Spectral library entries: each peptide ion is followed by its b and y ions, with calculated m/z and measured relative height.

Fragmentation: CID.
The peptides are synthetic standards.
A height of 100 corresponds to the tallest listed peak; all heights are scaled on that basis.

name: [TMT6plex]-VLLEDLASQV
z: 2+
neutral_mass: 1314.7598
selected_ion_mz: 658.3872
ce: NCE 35
246.145[9] = y2
329.239[2] = b1
333.177[23] = y3
404.214[9] = y4
442.323[9] = b2
517.298[5] = y5
555.407[7] = b3
632.325[7] = y6
684.449[12] = b4
761.368[2] = y7
799.476[19] = b5
874.452[5] = y8
912.560[49] = b6
983.597[100] = b7
987.536[2] = y9
1070.630[37] = b8
//

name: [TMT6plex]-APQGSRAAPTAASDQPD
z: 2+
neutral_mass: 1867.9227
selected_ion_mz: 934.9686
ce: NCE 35
301.207[3] = b1
526.319[1] = b3
583.340[1] = b4
619.346[2] = b11^2
654.865[3] = b12^2
698.381[3] = b13^2
755.894[100] = b14^2
784.869[2] = y16^2
819.924[45] = b15^2
826.473[2] = b6
868.450[2] = b16^2
897.510[1] = b7
901.390[2] = y9
968.547[7] = b8
1166.648[1] = b10
1237.685[2] = b11
1308.722[2] = b12
1343.619[1] = y14
1510.781[5] = b14
1568.730[8] = y16
1638.840[2] = b15
//

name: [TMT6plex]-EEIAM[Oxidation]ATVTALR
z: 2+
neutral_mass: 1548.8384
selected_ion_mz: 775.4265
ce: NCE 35
288.203[4] = y2
359.240[57] = y3
460.288[29] = y4
488.255[100] = b2
559.356[19] = y5
596.324[6] = y11^2
601.339[69] = b3
660.404[24] = y6
672.377[66] = b4
731.441[39] = y7
819.412[25] = b5
878.476[20] = y8
890.449[21] = b6
949.514[46] = y9
991.497[13] = b7
1062.598[49] = y10
1090.565[17] = b8
1191.640[43] = y11
1262.650[9] = b10
1375.734[22] = b11
//

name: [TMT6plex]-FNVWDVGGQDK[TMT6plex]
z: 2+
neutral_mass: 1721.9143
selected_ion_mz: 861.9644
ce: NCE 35
376.276[43] = y1
377.239[14] = b1
491.282[29] = b2
590.350[26] = b3
619.361[3] = y3
676.383[9] = y4
733.404[37] = y5
776.429[16] = b4
832.473[90] = y6
891.456[100] = b5
947.500[22] = y7
990.525[23] = b6
1047.546[8] = b7
1104.568[4] = b8
1133.579[32] = y8
1232.647[12] = y9
1346.690[13] = y10
1347.653[46] = b10
//

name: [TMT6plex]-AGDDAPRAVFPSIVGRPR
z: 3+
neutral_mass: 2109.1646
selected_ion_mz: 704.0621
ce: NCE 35
272.172[1] = y2
301.207[2] = b1
358.229[1] = b2
441.269[1] = y8^2
456.740[4] = b7^2
473.256[24] = b3
541.793[2] = b9^2
588.283[59] = b4
615.327[5] = b10^2
659.320[4] = b5
677.907[6] = y12^2
697.447[3] = y6
726.433[5] = y13^2
761.952[100] = y14^2
763.912[4] = b13^2
813.446[3] = b14^2
819.465[31] = y15^2
841.957[3] = b15^2
881.532[3] = y8
905.490[2] = y17^2
912.474[2] = b7
920.007[6] = b16^2
968.534[8] = b17^2
1028.600[1] = y9
1198.705[1] = y11
//

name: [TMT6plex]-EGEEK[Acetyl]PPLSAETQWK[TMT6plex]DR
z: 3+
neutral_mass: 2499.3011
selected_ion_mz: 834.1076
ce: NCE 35
359.213[7] = b1
416.234[3] = b2
417.245[2] = y4^2
422.716[3] = b5^2
471.243[3] = b6^2
531.798[16] = y6^2
545.277[16] = b3
596.320[3] = y7^2
631.838[3] = y8^2
647.404[5] = y3
655.346[3] = b10^2
674.319[24] = b4
675.354[15] = y9^2
719.867[2] = b11^2
731.896[3] = y10^2
770.391[8] = b12^2
780.423[17] = y11^2
844.425[54] = b5
914.002[24] = y13^2
927.460[1] = b14^2
941.478[3] = b6
961.542[3] = y5
978.523[13] = y14^2
1043.044[3] = y15^2
1062.589[11] = y6
1071.555[20] = y16^2
1106.089[2] = b15^2
1151.615[6] = b8
1163.602[100] = b16^2
1191.632[5] = y7
1238.647[2] = b9
1262.669[5] = y8
1309.684[2] = b10
1349.701[11] = y9
1438.726[5] = b11
1462.785[2] = y10
1559.838[4] = y11
1656.891[6] = y12
//

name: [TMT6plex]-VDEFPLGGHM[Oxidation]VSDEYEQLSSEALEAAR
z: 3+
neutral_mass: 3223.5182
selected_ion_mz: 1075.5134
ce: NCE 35
317.193[6] = y3
444.266[32] = b2
446.236[13] = y4
559.320[16] = y5
573.308[13] = b3
591.311[45] = b9^2
630.357[26] = y6
664.829[65] = b10^2
714.363[26] = b11^2
720.377[42] = b4
757.879[10] = b12^2
759.400[16] = y7
798.381[3] = y14^2
815.393[61] = b13^2
817.429[10] = b5
846.432[35] = y8
879.914[48] = b14^2
930.513[32] = b6
933.464[100] = y9
961.446[19] = b15^2
987.535[19] = b7
1022.462[10] = y18^2
1025.967[68] = b16^2
1044.556[45] = b8
1046.548[58] = y10
1089.996[52] = b17^2
1090.992[13] = y19^2
1119.503[13] = y20^2
1146.538[58] = b18^2
1148.013[6] = y21^2
1174.606[48] = y11
1181.615[32] = b9
1190.054[10] = b19^2
1253.082[23] = y23^2
1298.092[35] = b21^2
1303.649[42] = y12
1326.616[16] = y24^2
1328.651[6] = b10
1333.610[23] = b22^2
1390.152[13] = b23^2
1391.137[32] = y25^2
1427.719[10] = b11
1448.651[10] = y26^2
1454.673[42] = b24^2
1466.712[39] = y13
1490.192[16] = b25^2
1525.711[29] = b26^2
1595.755[19] = y14
1629.778[6] = b13
1710.782[13] = y15
1797.814[29] = y16
1896.882[16] = y17
1921.884[3] = b15
//

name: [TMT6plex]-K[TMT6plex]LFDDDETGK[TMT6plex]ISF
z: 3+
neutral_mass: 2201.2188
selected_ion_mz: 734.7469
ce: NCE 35
294.218[5] = b1^2
350.760[5] = b2^2
424.294[8] = b3^2
481.807[78] = b4^2
539.321[88] = b5^2
587.428[7] = b1
596.834[100] = b6^2
661.356[34] = b7^2
700.512[2] = b2
711.879[13] = b8^2
723.460[7] = y4
740.390[3] = b9^2
780.482[16] = y5
808.406[2] = y12^2
847.581[2] = b3
881.529[18] = y6
919.019[8] = b10^2
962.608[4] = b4
975.561[3] = b11^2
1010.572[27] = y7
1077.635[3] = b5
1125.599[24] = y8
1192.661[3] = b6
1240.626[17] = y9
1321.704[2] = b7
1355.653[3] = y10
1502.721[1] = y11
1615.805[1] = y12
//

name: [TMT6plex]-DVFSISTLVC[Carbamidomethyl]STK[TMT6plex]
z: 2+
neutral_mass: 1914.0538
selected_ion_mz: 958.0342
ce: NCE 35
345.197[31] = b1
376.276[15] = y1
444.266[30] = b2
477.323[12] = y2
564.355[23] = y3
591.334[34] = b3
678.366[46] = b4
724.386[70] = y4
791.450[37] = b5
823.455[61] = y5
878.482[27] = b6
936.539[47] = y6
979.530[14] = b7
1037.586[30] = y7
1092.614[26] = b8
1124.618[100] = y8
1191.682[38] = b9
1237.702[24] = y9
1324.734[42] = y10
1351.713[9] = b10
1438.745[4] = b11
1471.803[37] = y11
1539.793[4] = b12
1570.871[16] = y12
//